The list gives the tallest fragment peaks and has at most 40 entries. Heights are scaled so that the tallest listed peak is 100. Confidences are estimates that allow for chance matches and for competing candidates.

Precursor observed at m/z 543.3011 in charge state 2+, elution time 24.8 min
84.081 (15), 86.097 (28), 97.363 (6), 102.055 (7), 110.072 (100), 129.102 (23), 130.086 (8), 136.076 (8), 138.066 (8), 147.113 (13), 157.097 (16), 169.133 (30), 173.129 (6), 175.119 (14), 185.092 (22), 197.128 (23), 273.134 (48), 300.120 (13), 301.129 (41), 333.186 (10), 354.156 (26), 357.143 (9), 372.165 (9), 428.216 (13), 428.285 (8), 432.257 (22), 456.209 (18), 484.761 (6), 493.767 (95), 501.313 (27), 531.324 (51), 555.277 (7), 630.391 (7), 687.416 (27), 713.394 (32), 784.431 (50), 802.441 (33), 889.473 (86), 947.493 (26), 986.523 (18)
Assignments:
175.12 → y1 +R
333.19 → y3 +TG
432.26 → y4 +V
531.32 → y5 +V
630.39 → y6 +V
687.42 → y7 +G
802.44 → y8 +D
889.47 → y9 +S
986.52 → y10 +P
493.77 → y10 2+
197.13 → b2 +VP
456.21 → b5 +SDG
555.28 → b6 +V
784.43 → y8-H2O
484.76 → y10-H2O 2+
169.13 → a2
428.22 → a5
129.10 → internal GV-CO
157.10 → internal GV
185.09 → internal PS
300.12 → internal PSD
357.14 → internal PSDG
What it could be:
1) VPSDGVVVTGR (prob. 99%)
Modified residues: none
Molecular formula: C46H80N14O16
Monoisotopic mass: 1084.5877 Da
Backbone bonds with an ion: 9 of 10
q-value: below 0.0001
Protein match: Heavy metal translocating P-type ATPase (Pden_3297, A1B781)
Observed mass: 1084.588 Da
Apparently also in the isolation window: HYAPDGLVGR/2 at m/z 542.78, with b2 301.13, b3 372.17, y5 501.31, y7 713.39, y9 947.49

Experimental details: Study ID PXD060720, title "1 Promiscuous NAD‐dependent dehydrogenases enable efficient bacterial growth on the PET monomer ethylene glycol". Sample from Paracoccus denitrificans SD1. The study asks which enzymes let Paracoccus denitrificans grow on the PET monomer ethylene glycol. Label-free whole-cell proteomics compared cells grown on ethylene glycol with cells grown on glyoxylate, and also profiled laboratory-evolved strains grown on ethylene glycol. Digestion of the proteins employed trypsin. Note that the data were acquired on Orbitrap Exploris 480 with HCD fragmentation.